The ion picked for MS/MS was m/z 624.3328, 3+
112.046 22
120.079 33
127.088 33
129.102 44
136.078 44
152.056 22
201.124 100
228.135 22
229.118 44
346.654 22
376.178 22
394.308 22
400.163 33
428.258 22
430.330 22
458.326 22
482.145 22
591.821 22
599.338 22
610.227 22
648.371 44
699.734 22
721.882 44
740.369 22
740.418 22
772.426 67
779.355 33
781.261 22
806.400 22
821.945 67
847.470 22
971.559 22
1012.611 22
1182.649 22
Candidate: DLVTM[+15.9949]LGGPHYNVLLGR
Match probability: 90%
Mods: oxidation on M5; Error: -0.3 ppm; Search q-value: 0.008; Protein: Peroxidase (LOC115699599, A0A803RBH0); Position in protein: 137-153; Species: Cannabis sativa; Order not fixed by the main ion series: D1-L2, G7-P9, H10-V13, L14-R17
Identified fragments: a2 at 201.124, y14++ at 772.426, y15++ at 821.945, Imm-Y at 136.078, b2 at 229.118, y12++ at 648.371, y13++ at 721.882, LGG internal at 228.135, y4 at 458.326, y11++ at 591.821, y14-CH4SO++ at 740.418, y8 at 971.559, y11 at 1182.649

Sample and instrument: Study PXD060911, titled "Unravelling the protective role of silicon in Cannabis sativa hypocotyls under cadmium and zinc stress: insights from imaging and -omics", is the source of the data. Taxonomy: Cannabis sativa. Sample conditions: material: hypocotyl; treatment: control. Enzymatic digestion was performed using trypsin. Run on TripleTOF 6600, fragmented with CID.